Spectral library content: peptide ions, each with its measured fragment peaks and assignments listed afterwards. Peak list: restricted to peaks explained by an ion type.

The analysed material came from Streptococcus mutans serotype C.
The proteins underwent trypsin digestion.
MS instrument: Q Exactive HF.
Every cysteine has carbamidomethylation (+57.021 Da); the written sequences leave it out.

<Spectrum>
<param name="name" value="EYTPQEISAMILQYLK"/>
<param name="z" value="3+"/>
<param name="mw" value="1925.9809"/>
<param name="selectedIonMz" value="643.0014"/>
<x>355.161 664.402 226.118 777.485 1066.596 423.260 908.526 405.212 551.318 265.118 136.076 242.149 468.243 979.560 147.113 376.150 730.304 260.197 217.136 748.315 534.295 355.233 533.308 456.207 518.299 290.116 327.166 275.102 403.203 555.276 293.112 258.108 292.129 245.131 601.261 198.124 843.385 1308.720 199.180 619.271 227.175 264.134</x>
<intensity>1000 913 680 580 519 432 388 371 364 358 302 299 295 267 266 263 244 206 204 203 199 172 143 137 126 117 114 114 110 105 102 94 93 92 82 81 75 73 65 62 61 59</intensity>
<ion>"internal PQE" "y5" "internal PQ" "y6" "y9" "y3" "y7" "internal LQY" "y4" "a2" "imm(Y)" "internal LQ" "internal PQEI" "y8" "y1" "b3-H2O" "b6-H2O" "y2" "internal MI-CO" "b6" "y4-NH3" "internal ILQ" "y4-H2O" "internal TPQE" "internal ILQY" "internal SAM" "internal TPQ" "b2-H2O" "internal ISAM" "internal PQEIS" "b2" "internal QE" "internal QY" "internal MI" "b5-H2O" "internal PQ-CO" "b7-H2O" "y11" "internal IL-CO" "b5" "internal IL" "internal QY-CO"</ion>
</Spectrum>
Probability: 99%

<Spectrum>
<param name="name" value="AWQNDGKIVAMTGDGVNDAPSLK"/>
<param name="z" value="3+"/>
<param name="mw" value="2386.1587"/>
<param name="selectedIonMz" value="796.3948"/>
<x>444.282 744.382 1072.535 230.128 258.123 515.319 900.472 1173.563 1375.644 630.344 1015.501 1474.737 1304.600</x>
<intensity>1000 645 645 519 485 482 433 403 255 251 168 105 105</intensity>
<ion>"y4" "y7" "y11" "a2" "b2" "y5" "y9" "y12" "y14" "y6" "y10" "y15" "y13"</ion>
</Spectrum>
Probability: 99%